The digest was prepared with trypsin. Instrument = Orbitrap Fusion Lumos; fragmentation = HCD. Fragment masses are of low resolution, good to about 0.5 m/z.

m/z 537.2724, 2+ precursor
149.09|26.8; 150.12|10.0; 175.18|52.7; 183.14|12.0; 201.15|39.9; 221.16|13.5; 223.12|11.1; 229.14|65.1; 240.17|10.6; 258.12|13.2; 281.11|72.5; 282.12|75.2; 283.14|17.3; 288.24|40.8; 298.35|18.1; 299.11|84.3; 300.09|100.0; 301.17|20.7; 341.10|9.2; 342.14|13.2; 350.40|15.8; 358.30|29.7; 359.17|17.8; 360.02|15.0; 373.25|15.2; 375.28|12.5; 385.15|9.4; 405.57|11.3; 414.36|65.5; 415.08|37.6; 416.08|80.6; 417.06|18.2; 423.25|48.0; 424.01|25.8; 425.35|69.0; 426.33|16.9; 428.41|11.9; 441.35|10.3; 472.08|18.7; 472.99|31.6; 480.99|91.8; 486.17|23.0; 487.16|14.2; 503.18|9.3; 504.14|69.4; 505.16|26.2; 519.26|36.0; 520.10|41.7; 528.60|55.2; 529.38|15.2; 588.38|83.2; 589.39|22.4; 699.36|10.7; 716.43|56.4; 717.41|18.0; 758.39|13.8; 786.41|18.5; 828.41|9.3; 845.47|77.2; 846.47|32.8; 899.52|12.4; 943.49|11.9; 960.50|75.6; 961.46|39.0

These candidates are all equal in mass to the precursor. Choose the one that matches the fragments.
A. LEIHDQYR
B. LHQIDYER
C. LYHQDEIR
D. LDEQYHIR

D
The matched b and y ions number 6 for A, 4 for B, 8 for C and 14 for D.

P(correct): 99%
Peak annotations: 175.18: y1; 288.24: y2; 425.35: y3; 588.38: y4; 716.43: y5; 845.47: y6; 423.25: y6++; 960.50: y7; 480.99: y7++; 229.14: b2; 358.30: b3; 486.17: b4; 786.41: b6; 899.52: b7; 699.36: y5-NH3; 828.41: y6-NH3; 943.49: y7-NH3; 201.15: a2; 758.39: a6; 528.60: precursor-H2O++; 426.33: y3 isotope; 589.39: y4 isotope; 717.41: y5 isotope; 846.47: y6 isotope; 961.46: y7 isotope